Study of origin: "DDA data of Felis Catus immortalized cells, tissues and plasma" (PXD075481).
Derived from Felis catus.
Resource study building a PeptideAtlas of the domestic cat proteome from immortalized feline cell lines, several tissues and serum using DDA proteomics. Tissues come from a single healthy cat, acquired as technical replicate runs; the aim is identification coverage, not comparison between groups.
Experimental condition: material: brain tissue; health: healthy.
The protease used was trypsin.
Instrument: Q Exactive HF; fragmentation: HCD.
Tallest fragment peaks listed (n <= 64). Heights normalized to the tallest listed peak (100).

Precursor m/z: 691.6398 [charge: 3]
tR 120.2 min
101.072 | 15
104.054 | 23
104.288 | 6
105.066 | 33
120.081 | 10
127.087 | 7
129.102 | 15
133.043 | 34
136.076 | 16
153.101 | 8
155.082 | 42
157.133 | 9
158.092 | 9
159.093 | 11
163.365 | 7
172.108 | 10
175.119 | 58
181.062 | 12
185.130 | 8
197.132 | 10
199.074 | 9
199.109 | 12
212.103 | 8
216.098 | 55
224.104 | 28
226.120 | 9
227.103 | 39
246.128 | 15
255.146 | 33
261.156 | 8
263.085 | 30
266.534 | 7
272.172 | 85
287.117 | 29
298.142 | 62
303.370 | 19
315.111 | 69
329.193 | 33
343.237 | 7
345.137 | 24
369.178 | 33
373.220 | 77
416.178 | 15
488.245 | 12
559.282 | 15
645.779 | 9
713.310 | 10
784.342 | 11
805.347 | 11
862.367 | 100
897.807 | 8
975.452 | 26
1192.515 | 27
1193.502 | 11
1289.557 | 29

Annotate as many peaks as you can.
175.119 y1
272.172 y2
373.220 y3
488.245 y4
559.282 y5
805.347 y7
862.367 y8
975.452 y9
1192.515 y11
1289.557 y12
216.098 b2
345.137 b3
416.178 b4
713.310 b7
784.342 b8
158.092 y1-17
255.146 y2-17
199.074 b2-17
1193.502 b12-18
127.087 internal PG-28
155.082 internal PG
199.109 internal TP
226.120 internal APG
227.103 internal PE
298.142 internal EAP
315.111 internal PGC(cam)
369.178 internal APEA
101.072 Imm-Q
104.054 Imm-M
133.043 Imm-C(cam)

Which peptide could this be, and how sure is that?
{"SQEAPEAAPGC(cam)IGDMADTPR": "99%"}

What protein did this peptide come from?
Septin-type G domain-containing protein (SEPTIN9, A0ABI8A1R4), residues 306 to 325.

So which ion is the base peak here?
The m/z 862.367 peak is y8, meaning the last 8 residues (GDMADTPR), charge 1+.